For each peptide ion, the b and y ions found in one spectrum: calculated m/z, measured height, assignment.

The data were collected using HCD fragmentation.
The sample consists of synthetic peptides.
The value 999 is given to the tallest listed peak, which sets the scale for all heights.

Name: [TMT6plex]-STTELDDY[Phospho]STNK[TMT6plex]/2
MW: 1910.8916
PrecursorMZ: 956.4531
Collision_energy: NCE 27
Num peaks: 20
317.2022 360 b_1
376.2757 500 y_1
418.2499 300 b_2
490.3187 200 y_2
519.2976 250 b_3
591.3663 130 y_3
648.3402 629 b_4
678.3984 150 y_4
761.4243 470 b_5
876.4512 999 b_6
921.4280 799 y_5
991.4781 849 b_7
1036.4550 659 y_6
1151.4819 360 y_7
1234.5078 100 b_8
1264.5660 300 y_8
1393.6085 60 y_9
1494.6562 90 y_10
1536.6304 90 b_11
1595.7040 90 y_11

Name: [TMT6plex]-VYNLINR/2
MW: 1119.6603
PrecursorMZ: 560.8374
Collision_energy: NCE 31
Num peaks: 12
175.1190 779 y_1
289.1619 90 y_2
329.2386 440 b_1
402.2459 40 y_3
492.3019 130 b_2
515.3300 80 y_4
606.3448 579 b_3
629.3729 150 y_5
719.4290 999 b_4
792.4363 659 y_6
832.5130 629 b_5
946.5559 450 b_6

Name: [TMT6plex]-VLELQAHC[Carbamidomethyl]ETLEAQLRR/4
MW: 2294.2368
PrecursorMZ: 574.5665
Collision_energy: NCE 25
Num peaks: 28
175.1190 200 y_1
322.2036 719 y_5^2+
329.2386 40 b_1
442.3227 60 b_2
471.5736 549 y_11^3+
493.7907 110 y_8^2+
495.2527 250 y_12^3+
510.8056 310 b_7^2+
537.9388 80 y_13^3+
558.3120 350 y_9^2+
571.3653 669 b_3
590.8209 130 b_8^2+
638.3273 999 y_10^2+
655.3422 120 b_9^2+
656.3424 90 y_16^3+
684.4493 360 b_4
705.8661 150 b_10^2+
706.8568 949 y_11^2+
707.7156 270 b_16^3+
742.3754 779 y_12^2+
762.4081 90 b_11^2+
806.4047 180 y_13^2+
812.5079 280 b_5
826.9294 420 b_12^2+
862.9467 50 y_14^2+
883.5450 370 b_6
927.4680 40 y_15^2+
984.0100 40 y_16^2+

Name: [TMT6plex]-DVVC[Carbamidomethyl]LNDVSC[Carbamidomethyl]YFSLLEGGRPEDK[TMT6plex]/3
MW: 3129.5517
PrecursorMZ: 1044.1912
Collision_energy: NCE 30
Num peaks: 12
345.1971 333 b_1
376.2757 999 y_1
444.2656 333 b_2
494.2747 333 y_7^2+
543.3340 666 b_3
717.3980 333 y_4
1045.5186 666 b_7
1144.5870 333 b_8
1158.0624 333 y_18^2+
1294.6198 666 y_20^2+
1344.1539 333 y_21^2+
1378.1489 999 b_22^2+